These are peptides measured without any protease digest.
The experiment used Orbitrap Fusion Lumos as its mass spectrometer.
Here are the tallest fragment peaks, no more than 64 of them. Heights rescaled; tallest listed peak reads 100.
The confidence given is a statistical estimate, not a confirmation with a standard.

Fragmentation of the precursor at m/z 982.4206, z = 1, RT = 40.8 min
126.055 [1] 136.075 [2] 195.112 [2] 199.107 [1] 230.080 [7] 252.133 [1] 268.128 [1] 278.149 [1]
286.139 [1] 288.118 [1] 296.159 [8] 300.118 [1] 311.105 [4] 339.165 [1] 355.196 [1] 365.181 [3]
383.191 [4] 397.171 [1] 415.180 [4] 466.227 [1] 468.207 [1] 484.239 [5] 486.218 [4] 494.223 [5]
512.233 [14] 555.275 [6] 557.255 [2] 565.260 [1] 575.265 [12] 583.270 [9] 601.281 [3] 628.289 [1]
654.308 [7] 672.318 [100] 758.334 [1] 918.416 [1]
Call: YM[+15.9949]PPTSEAA (90%)
Modified residues: oxidation on M2
Chemical formula: C42H63N9O16S
Theoretical neutral mass: 981.4113 Da
Matched intensity: 82%
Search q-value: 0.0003
Residues the ladder does not order: Y1-M2, P4-A9
Fragment ions: immonium Y = 136.08 | int(PP) = 195.11 | int(PT) = 199.11 | int(PTS-18) = 268.13 | int(PPT-18) = 278.15 | int(PTS) = 286.14 | int(SEA) = 288.12 | int(PPT) = 296.16 | b2 = 311.11 | int(PPTS) = 383.19 | int(PTSE) = 415.18 | int(PTSEA) = 486.22 | int(PPTSE) = 512.23 | y6-18 = 557.26 | y6 = 575.27 | int(PPTSEA) = 583.27 | y7-18 = 654.31 | y7 = 672.32 | b7-64 = 758.33 | precursor-64 = 918.42